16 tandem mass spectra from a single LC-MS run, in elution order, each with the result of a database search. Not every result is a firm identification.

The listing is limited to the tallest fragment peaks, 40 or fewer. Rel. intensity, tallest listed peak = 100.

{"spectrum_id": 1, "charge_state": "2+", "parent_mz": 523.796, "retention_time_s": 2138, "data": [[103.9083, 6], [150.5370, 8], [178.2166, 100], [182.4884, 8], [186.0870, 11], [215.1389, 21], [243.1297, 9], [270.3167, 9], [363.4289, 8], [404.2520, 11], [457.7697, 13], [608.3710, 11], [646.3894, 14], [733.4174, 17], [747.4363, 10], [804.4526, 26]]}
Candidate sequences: {"ELASK(gg)SGLK": "95%"}
Mods: a diglycine remnant of ubiquitin on K5; Organism: Homo sapiens; Precursor neutral mass: 1045.577 Da
What each peak is: {"215.1389": "a2", "243.1297": "b2", "404.2520": "y4", "646.3894": "y5", "733.4174": "y6", "804.4526": "y7"}

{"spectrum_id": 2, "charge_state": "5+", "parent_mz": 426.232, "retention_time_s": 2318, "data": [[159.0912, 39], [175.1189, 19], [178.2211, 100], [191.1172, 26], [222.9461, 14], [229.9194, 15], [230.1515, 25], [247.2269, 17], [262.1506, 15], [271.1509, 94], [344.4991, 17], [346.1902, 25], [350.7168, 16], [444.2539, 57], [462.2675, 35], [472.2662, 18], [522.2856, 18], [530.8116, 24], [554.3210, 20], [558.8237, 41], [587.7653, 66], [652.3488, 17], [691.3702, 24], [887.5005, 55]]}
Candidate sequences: {"RNPDTQWITKPVHK(gg)HR": "90%"}
Mods: a diglycine remnant of ubiquitin on K14; Organism: Homo sapiens; Precursor neutral mass: 2126.124 Da
What each peak is: {"159.0912": "immonium W", "175.1189": "y1", "230.1515": "TK internal", "271.1509": "b2", "346.1902": "y4^2", "444.2539": "y6^2", "554.3210": "y3", "558.8237": "y8^2", "691.3702": "y4", "887.5005": "y6"}

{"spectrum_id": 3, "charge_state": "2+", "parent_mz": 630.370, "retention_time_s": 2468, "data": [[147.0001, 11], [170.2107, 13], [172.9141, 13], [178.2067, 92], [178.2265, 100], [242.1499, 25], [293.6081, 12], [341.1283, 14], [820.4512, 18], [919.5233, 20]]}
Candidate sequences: {"AAVVVSK(gg)SGSLK": "80%", "AAVVVSKSGSLK(gg)": "10%"}
Organism: Homo sapiens; Precursor neutral mass: 1258.725 Da
What each peak is for the leading candidate: {"242.1499": "b3", "820.4512": "y7", "919.5233": "y8"}

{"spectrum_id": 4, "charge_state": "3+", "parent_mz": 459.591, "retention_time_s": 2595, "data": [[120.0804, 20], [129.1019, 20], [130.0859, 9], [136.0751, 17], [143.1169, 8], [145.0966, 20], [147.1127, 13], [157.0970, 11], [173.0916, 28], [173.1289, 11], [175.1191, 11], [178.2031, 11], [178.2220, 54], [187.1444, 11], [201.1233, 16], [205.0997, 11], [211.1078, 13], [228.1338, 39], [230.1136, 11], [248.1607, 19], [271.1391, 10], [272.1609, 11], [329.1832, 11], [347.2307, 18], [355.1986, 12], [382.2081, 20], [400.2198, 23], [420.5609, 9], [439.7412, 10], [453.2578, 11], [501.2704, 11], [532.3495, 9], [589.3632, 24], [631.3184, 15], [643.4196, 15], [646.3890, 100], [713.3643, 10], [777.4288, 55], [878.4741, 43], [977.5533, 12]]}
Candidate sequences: {"VQTAVTMGK(gg)VTK": "99%"}
Mods: a diglycine remnant of ubiquitin on K9; Organism: Homo sapiens; Precursor neutral mass: 1375.751 Da
What each peak is: {"129.1019": "y1-18", "130.0859": "y1-17", "145.0966": "TA-28 internal", "147.1127": "y1", "173.0916": "TA internal", "173.1289": "VT-28 internal", "201.1233": "VT internal", "211.1078": "b2-17", "228.1338": "b2", "230.1136": "QT internal", "248.1607": "y2", "272.1609": "TAV internal", "329.1832": "b3", "347.2307": "y3", "382.2081": "b4-18", "400.2198": "b4", "439.7412": "y7^2", "589.3632": "y4", "646.3890": "y5", "713.3643": "b7-18", "777.4288": "y6", "878.4741": "y7", "977.5533": "y8"}

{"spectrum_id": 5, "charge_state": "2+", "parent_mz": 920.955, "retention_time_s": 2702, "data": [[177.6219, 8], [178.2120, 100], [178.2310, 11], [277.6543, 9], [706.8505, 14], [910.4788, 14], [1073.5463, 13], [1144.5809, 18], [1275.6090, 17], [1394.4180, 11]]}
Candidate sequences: {"K(gg)WHMAYHGSNVAAVR": "90%"}
Mods: a diglycine remnant of ubiquitin on K1; Organism: Homo sapiens; Precursor neutral mass: 1839.895 Da
What each peak is: {"706.8505": "y13^2", "910.4788": "y9", "1073.5463": "y10", "1144.5809": "y11", "1275.6090": "y12"}

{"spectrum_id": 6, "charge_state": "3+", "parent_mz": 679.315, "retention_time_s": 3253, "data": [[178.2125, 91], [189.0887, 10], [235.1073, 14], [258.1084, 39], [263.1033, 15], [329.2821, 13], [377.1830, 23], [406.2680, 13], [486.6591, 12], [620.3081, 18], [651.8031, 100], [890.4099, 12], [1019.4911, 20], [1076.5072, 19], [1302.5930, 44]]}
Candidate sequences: {"AADFLSEPEGGPEM(ox)AK(gg)EK": "55%"}
Precursor neutral mass: 2034.923 Da
What each peak is: {"235.1073": "DF-28 internal", "258.1084": "b3", "263.1033": "DF internal", "651.8031": "y11^2", "1019.4911": "y8", "1076.5072": "y9", "1302.5930": "y11"}

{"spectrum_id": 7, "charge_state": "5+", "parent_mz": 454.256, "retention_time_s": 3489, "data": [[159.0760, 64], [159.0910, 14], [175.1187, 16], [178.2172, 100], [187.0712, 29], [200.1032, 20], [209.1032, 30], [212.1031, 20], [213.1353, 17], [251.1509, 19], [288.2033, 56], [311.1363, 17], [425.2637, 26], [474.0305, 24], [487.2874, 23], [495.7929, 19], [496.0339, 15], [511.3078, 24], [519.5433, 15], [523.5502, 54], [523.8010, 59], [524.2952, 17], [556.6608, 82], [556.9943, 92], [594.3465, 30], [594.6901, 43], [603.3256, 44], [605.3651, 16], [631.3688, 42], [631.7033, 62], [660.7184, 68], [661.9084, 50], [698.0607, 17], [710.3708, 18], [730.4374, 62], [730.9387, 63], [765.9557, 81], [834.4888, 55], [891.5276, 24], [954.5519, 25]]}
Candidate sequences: {"TGEAQIHAHLVRPYVGIHLR": "99%"}
Mods: none; Organism: Homo sapiens; Precursor neutral mass: 2266.244 Da
What each peak is: {"159.0760": "b2", "175.1187": "y1", "187.0712": "GE internal", "200.1032": "AQ internal", "209.1032": "HA internal", "213.1353": "y3^2", "251.1509": "IH internal", "288.2033": "y2", "425.2637": "y3", "487.2874": "y12^3", "556.6608": "y14^3", "556.9943": "y14^3 13C", "594.3465": "y15^3", "605.3651": "y10^2", "660.7184": "y17^3", "661.9084": "y11^2", "730.4374": "y12^2", "730.9387": "y12^2 13C", "765.9557": "y13^2", "834.4888": "y14^2", "954.5519": "y8"}

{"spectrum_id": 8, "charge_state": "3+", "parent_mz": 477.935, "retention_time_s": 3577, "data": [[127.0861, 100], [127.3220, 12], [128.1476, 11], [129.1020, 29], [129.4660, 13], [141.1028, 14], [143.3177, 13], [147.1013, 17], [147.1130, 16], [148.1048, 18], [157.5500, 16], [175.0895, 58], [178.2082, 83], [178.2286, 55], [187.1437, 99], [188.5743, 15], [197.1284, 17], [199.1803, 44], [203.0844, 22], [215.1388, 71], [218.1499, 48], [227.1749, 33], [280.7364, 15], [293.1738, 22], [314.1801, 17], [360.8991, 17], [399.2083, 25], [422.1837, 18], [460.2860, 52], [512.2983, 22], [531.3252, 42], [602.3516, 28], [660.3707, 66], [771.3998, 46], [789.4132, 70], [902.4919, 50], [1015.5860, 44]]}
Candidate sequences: {"AMTILLEEAK(gg)AK": "99%"}
Mods: a diglycine remnant of ubiquitin on K10; Organism: Homo sapiens; Precursor neutral mass: 1430.783 Da
What each peak is: {"129.1020": "y1-18", "147.1130": "y1", "175.0895": "a2", "187.1437": "TI-28 internal", "197.1284": "TI-18 internal", "199.1803": "IL-28 internal", "203.0844": "b2", "215.1388": "TI internal", "218.1499": "y2", "227.1749": "IL internal", "314.1801": "AK(gg) internal", "399.2083": "b4-18", "460.2860": "y3", "512.2983": "b5-18", "531.3252": "y4", "660.3707": "y5", "771.3998": "y6-18", "789.4132": "y6", "902.4919": "y7", "1015.5860": "y8"}

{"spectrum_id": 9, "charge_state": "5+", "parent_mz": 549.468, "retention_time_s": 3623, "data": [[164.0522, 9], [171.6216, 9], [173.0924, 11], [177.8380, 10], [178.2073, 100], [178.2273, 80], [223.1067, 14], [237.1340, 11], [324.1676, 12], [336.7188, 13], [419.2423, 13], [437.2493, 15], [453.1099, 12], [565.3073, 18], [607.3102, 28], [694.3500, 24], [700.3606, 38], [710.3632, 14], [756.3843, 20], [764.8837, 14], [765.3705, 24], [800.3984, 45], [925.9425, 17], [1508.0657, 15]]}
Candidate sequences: {"HVSIQEAESYAESVGAK(gg)HYHTSAK": "75%", "HVSIQEAESYAESVGAKHYHTSAK(gg)": "10%"}
Organism: Homo sapiens; Precursor neutral mass: 2742.304 Da
What each peak is for the leading candidate: {"237.1340": "b2", "324.1676": "b3", "419.2423": "b4-18", "437.2493": "b4", "565.3073": "b5", "607.3102": "y10^2", "694.3500": "b6", "700.3606": "y12^2", "764.8837": "y13^2", "800.3984": "y14^2"}

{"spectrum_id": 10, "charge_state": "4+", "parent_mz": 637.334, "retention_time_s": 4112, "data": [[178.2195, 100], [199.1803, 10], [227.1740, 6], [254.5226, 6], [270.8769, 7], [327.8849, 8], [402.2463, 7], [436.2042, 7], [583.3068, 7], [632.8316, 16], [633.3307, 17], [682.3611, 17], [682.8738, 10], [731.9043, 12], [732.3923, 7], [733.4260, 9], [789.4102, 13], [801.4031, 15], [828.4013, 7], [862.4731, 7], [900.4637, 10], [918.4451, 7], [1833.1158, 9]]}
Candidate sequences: {"QEILENK(gg)DVVVQHVHFDGLGR": "90%"}
Mods: a diglycine remnant of ubiquitin on K7; Organism: Homo sapiens; Precursor neutral mass: 2545.307 Da
What each peak is: {"402.2463": "y4", "583.3068": "y10^2", "632.8316": "y11^2", "633.3307": "b10-17^2", "682.3611": "y12^2", "731.9043": "y13^2", "789.4102": "y14^2", "801.4031": "y7", "900.4637": "y8"}

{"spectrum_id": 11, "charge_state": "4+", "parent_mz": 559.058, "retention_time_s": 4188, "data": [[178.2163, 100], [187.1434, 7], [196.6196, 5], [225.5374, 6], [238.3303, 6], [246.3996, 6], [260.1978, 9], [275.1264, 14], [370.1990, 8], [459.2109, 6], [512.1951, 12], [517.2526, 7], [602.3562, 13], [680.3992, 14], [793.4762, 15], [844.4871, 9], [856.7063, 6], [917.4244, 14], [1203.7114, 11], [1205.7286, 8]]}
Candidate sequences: {"HHIETGGGQLPAK(gg)LSSLFVK": "90%"}
Mods: a diglycine remnant of ubiquitin on K13; Organism: Homo sapiens; Precursor neutral mass: 2232.203 Da
What each peak is: {"275.1264": "b2", "370.1990": "b3-18", "459.2109": "b9^2", "517.2526": "b4", "602.3562": "y10^2", "680.3992": "y6", "793.4762": "y7", "917.4244": "b9", "1203.7114": "y10"}

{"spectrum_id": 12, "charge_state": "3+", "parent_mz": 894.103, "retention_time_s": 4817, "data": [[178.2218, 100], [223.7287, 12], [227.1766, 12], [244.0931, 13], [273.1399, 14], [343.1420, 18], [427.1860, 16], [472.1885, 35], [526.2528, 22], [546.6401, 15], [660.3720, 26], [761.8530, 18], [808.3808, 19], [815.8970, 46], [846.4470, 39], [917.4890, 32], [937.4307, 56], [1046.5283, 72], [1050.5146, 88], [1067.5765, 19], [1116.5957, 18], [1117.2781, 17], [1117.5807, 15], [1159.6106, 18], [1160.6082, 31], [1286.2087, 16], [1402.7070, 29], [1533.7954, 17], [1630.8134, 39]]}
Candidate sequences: {"VPAEEPANELPMNEIEAWK(gg)AAEK": "90%"}
Mods: a diglycine remnant of ubiquitin on K19; Organism: Homo sapiens; Precursor neutral mass: 2679.287 Da
What each peak is: {"244.0931": "NE internal", "343.1420": "PMN internal", "427.1860": "PAEE internal", "472.1885": "PMNE internal", "526.2528": "b5", "660.3720": "y5", "808.3808": "b8", "815.8970": "y13^2", "846.4470": "y6", "917.4890": "y7", "937.4307": "b9", "1046.5283": "y8", "1050.5146": "b10", "1159.6106": "y9", "1402.7070": "y11", "1630.8134": "y13"}

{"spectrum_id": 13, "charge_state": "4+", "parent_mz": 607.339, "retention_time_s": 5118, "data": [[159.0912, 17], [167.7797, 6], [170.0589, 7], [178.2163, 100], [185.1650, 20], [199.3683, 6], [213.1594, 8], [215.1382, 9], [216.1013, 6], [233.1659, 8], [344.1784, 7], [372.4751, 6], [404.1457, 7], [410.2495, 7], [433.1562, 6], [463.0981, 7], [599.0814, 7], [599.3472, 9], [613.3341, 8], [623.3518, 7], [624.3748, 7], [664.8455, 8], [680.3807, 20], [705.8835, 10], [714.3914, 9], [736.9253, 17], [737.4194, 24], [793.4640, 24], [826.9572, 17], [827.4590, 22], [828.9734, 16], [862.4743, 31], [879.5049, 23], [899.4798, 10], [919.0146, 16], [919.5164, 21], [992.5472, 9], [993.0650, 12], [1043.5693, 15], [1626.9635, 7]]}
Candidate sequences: {"VLETFLAK(gg)SRPELLEYYIK": "55%", "VLETFLAKSRPELLEYYIK(gg)": "30%"}
Organism: Homo sapiens; Precursor neutral mass: 2425.327 Da
What each peak is for the leading candidate: {"185.1650": "a2", "213.1594": "b2", "705.8835": "y11^2", "826.9572": "y12^2", "827.4590": "y12^2 13C", "862.4743": "y13^2", "919.0146": "y14^2", "919.5164": "y14^2 13C", "992.5472": "y15^2"}

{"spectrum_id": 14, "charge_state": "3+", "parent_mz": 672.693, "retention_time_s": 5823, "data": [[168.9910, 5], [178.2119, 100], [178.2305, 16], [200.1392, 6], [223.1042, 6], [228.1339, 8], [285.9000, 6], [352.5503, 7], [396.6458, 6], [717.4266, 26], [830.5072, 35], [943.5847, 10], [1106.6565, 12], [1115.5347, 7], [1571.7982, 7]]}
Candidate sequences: {"LNEFMAGFYIITNK(gg)LK": "85%"}
Mods: a diglycine remnant of ubiquitin on K14; Organism: Homo sapiens; Precursor neutral mass: 2015.057 Da
What each peak is: {"200.1392": "a2", "228.1339": "b2", "717.4266": "y5", "830.5072": "y6", "943.5847": "y7", "1106.6565": "y8"}

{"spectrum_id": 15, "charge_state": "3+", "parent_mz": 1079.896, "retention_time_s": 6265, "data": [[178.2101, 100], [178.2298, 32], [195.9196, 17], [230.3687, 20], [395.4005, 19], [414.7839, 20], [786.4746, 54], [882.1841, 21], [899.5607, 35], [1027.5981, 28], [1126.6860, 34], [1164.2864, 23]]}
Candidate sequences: {"AFSDPFVEAEK(gg)SNLAYDIVQLPTGLTGIK": "60%"}
Precursor neutral mass: 3236.666 Da
What each peak is: {"786.4746": "y8", "899.5607": "y9", "1027.5981": "y10", "1126.6860": "y11"}

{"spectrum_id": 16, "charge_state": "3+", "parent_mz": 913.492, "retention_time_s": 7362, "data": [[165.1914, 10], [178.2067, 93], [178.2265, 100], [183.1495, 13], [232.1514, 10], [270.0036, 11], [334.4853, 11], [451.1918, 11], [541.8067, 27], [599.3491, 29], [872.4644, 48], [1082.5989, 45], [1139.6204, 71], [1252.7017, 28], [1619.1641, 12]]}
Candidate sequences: {"GLTELMQPNFELLLGPIC(cam)LPLVDR": "60%"}
Precursor neutral mass: 2737.454 Da
What each peak is: {"541.8067": "y9^2", "599.3491": "y5", "872.4644": "y7", "1082.5989": "y9", "1139.6204": "y10", "1252.7017": "y11"}

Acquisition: The analysed material came from Homo sapiens. Experimental condition: strain: HEK293T; material: cells; genotype: mysterin RING finger and RZ finger mutant (H4014N/H4509A) overexpression; extract: K-ε-GG ubiquitin remnant peptide enrichment. enzyme=trypsin. Fragmentation by HCD; spectra measured on Orbitrap Fusion Lumos.